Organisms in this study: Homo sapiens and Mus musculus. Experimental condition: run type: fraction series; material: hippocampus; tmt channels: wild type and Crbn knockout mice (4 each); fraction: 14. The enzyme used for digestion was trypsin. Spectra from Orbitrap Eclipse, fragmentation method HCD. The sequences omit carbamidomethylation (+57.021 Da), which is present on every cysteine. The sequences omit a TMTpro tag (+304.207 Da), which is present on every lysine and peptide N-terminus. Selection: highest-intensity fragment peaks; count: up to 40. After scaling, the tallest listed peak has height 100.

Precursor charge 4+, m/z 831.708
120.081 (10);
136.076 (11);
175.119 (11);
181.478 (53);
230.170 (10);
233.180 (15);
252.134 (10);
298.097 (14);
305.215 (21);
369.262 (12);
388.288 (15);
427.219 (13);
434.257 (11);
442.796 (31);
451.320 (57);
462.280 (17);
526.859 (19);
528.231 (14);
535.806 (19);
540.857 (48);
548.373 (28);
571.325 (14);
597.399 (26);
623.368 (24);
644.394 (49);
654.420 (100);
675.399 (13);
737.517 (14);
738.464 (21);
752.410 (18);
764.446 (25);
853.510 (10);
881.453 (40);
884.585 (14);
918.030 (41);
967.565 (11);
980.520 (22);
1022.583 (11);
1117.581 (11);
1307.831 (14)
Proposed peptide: KFPVLNPATEEVICHVEEGDK
How sure: secure, 99%
Modifications: only the fixed ones
Matched intensity: 62%
Cleavages seen: 15 of 20
Neutral mass: 3322.803 Da
Fragment annotation: imm. F (120.081), internal-CH (298.097), whole tag (305.215), b1 2+ (369.262), b2 2+ (442.796), y1 (451.320), internal-PATEE (528.231), b4 2+ (540.857), b5 2+ (597.399), y3 (623.368), b6 2+ (654.420), b1 (737.517), b8 2+ (738.464), y4 (752.410), b10 2+ (853.510), y5 (881.453), b2 (884.585), b11 2+ (918.030), b12 2+ (967.565), y6 (980.520), y7 (1117.581), b6 (1307.831)